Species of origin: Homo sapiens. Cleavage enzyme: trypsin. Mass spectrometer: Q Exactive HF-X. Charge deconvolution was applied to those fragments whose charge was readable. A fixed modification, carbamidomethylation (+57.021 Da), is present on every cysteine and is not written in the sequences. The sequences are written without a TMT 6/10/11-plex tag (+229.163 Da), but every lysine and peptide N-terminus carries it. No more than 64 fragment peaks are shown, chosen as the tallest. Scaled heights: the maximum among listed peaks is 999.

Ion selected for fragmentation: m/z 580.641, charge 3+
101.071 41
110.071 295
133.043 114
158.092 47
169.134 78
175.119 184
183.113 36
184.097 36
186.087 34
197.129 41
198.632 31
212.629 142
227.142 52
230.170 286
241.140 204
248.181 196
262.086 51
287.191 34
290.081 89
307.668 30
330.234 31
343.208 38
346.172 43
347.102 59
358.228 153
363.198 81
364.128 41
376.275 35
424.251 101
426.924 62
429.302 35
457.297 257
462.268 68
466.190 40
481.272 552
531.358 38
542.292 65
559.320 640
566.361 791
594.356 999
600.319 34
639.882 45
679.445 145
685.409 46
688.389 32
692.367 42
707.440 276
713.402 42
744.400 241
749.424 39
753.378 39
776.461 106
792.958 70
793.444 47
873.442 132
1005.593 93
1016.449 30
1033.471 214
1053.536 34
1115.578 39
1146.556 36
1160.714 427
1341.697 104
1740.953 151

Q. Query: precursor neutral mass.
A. Evaluating 3 × (m/z − 1.00728) gives 1738.901 Da.

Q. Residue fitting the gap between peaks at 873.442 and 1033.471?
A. For a gap of 160.029, the match is cysteine (C) with carbamidomethylation, with residue mass 160.031.

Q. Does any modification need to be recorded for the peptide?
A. No, nothing to report.

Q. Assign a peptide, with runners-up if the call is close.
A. {"GHGLICEGQPVTSR": "near certain"}

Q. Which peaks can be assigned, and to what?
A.
101.071,Imm-Q
110.071,Imm-H
133.043,Imm-C(cam)
158.092,y1-17
169.134,internal PV-28
175.119,y1
186.087,internal GQ
197.129,internal PV
212.629,b2(2+)
230.170,whole tag
241.140,b3(2+)
262.086,internal CE-28
287.191,b1
290.081,internal CE
346.172,y3-17
347.102,internal CEG
363.198,y3
424.251,b2
462.268,y4
481.272,b3
542.292,y5-17
559.320,y5
566.361,a4
594.356,b4
679.445,a5
707.440,b5
744.400,y7
873.442,y8
1016.449,y9-17
1033.471,y9
1053.536,b8
1146.556,y10

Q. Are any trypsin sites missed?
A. The peptide contains none.